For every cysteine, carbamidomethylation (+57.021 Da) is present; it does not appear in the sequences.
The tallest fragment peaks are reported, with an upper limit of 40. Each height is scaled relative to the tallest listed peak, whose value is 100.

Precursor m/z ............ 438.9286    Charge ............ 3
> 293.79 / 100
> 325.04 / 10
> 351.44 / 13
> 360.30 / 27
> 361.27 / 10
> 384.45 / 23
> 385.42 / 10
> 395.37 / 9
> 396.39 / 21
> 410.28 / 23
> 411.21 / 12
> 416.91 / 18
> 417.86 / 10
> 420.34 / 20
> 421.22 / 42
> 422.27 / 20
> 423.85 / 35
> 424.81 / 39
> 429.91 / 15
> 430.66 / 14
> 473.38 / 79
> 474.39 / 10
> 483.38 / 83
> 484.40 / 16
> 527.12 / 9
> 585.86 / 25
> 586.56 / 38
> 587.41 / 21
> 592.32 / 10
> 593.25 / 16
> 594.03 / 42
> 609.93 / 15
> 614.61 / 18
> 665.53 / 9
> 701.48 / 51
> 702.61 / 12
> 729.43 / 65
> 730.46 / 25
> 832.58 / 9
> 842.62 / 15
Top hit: (+43.01)-ARLVMDLIRGK
Assignment confidence: likely
Fragment matches: 360.30 (y3 +RGK), 473.38 (y4 +I), 586.56 (y5 +L), 293.79 (y5 2+), 701.48 (y6 +D), 351.44 (y6 2+), 832.58 (y7 +M), 416.91 (y7 2+), 483.38 (b4), 729.43 (b6 +MD), 842.62 (b7 +L), 474.39 (y4 isotope), 484.40 (b4 isotope), 702.61 (y6 isotope), 730.46 (b6 isotope)

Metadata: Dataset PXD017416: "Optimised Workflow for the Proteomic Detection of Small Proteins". Origin (species): Bacillus subtilis subsp. subtilis str. 168. Sample details: strain: 168 trp+; material: cells; extract: Lys-C digest; method: LTQ Orbitrap Elite, CID. The fragments were produced by CID. Low-resolution MS/MS; allow 0.5 m/z on fragment masses.